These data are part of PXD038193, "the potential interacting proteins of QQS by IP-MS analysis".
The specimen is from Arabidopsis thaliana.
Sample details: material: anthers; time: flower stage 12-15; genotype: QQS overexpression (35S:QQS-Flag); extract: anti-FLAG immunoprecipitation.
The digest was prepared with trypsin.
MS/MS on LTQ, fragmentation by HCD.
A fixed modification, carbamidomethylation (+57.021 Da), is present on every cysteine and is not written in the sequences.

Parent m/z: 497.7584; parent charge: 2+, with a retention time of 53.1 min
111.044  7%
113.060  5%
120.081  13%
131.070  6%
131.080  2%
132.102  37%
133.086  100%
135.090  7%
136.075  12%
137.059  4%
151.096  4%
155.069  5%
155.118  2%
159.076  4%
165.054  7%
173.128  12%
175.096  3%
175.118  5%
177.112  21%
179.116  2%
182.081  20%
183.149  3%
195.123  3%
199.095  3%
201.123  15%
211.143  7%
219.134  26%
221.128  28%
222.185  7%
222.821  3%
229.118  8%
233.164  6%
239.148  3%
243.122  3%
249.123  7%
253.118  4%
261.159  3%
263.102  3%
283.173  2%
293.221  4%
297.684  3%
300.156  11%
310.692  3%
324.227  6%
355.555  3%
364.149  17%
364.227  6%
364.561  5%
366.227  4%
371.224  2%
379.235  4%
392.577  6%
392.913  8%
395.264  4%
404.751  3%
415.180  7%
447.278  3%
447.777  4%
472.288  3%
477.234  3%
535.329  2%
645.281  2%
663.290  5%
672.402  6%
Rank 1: TFDLADLSI
How sure: 0.99
PTMs: none | Formula: C45H71N9O16 | Calculated monoisotopic mass: 993.5019 Da
Peaks accounted for:
* 120.081 = immonium F
* 132.102 = y1+
* 201.123 = y2-H2O+
* 219.134 = y2+
* 221.128 = a2+
* 249.123 = b2+
* 300.156 = int(DLA)
* 364.149 = b3+
* 415.180 = int(DLAD)
* 477.234 = b4+
* 645.281 = b6-H2O+